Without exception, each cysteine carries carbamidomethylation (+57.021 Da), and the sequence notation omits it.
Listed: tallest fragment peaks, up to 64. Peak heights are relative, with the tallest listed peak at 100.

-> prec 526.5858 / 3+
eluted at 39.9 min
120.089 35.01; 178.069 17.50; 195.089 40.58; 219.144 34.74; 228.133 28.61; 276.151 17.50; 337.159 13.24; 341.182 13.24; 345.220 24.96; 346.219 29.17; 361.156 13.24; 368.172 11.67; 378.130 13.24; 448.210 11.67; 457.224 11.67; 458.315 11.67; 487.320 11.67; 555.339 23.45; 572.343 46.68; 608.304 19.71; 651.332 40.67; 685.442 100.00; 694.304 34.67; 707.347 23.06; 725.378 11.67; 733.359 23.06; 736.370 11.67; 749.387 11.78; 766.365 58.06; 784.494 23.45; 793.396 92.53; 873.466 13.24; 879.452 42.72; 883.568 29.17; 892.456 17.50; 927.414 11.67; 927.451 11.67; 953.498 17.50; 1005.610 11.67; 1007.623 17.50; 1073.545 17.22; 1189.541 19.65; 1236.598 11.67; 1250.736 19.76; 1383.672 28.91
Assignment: GHFYGHLDFDLEK [0.99]
Monoisotopic mass: 1576.7310 Da
Error: +2.9 ppm
Backbone bonds with an ion: 7 of 12
Protein match: Glycogen [starch] synthase, liver (Gys2, Q8VCB3)
Protein positions: 310-322
Protein's organism: Mus musculus
Labelled peaks: y2 276.151; y5 651.332; y6 766.365; y7 879.452; y9 1073.545; y10 1236.598; y11 1383.672; b2 195.089; b8 927.414; int(DFD) 378.130

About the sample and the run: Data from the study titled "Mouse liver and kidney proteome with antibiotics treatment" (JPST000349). Sample: Mus musculus. The digestion used trypsin. The instrument used was TripleTOF 5600.